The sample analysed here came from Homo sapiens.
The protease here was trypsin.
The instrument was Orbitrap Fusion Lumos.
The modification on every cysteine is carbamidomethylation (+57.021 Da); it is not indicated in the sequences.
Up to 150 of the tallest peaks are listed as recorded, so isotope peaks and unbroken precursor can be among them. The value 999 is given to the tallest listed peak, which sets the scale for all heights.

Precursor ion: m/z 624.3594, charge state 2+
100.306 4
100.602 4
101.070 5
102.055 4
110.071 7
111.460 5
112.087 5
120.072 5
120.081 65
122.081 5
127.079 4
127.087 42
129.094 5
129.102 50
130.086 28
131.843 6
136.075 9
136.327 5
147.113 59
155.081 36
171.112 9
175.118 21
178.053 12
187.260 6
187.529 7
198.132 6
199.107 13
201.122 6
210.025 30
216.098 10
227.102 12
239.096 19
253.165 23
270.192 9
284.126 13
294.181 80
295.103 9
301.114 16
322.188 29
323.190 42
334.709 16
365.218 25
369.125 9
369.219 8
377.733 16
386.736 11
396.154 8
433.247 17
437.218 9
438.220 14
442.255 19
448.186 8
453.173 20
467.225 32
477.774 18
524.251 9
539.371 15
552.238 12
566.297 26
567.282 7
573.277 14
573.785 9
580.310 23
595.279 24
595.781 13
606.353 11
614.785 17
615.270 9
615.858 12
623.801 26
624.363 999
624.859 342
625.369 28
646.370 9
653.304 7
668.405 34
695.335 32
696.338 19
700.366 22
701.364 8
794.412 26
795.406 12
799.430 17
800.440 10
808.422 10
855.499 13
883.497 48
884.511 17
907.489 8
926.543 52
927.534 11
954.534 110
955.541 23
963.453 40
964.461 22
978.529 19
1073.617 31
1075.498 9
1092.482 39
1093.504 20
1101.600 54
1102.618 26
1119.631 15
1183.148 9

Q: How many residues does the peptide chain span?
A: Its length is 11 residues.

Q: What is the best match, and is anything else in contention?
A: LRAVVESQAFK (secure, 99%)

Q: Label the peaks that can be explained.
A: 101.070 (imm(Q)) | 102.055 (imm(E)) | 112.087 (imm(R-17)) | 120.081 (imm(F)) | 129.102 (y1-18) | 130.086 (y1-17) | 147.113 (y1) | 253.165 (b2-17) | 270.192 (b2) | 294.181 (y2) | 334.709 (b6(2+)) | 365.218 (y3) | 369.219 (b7-18(2+)) | 433.247 (b8-18(2+)) | 442.255 (b8(2+)) | 477.774 (b9(2+)) | 539.371 (b5) | 580.310 (y5) | 624.363 (precursor(2+)) | 624.859 (precursor(2+)+i) | 668.405 (b6) | 808.422 (y7) | 855.499 (a8) | 883.497 (b8) | 907.489 (y8) | 926.543 (a9) | 954.534 (b9) | 955.541 (b9+i) | 978.529 (y9) | 1073.617 (a10) | 1101.600 (b10)

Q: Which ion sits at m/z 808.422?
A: You are looking at y7 at m/z 808.422, which corresponds to the last 7 residues (VESQAFK), charge 1+.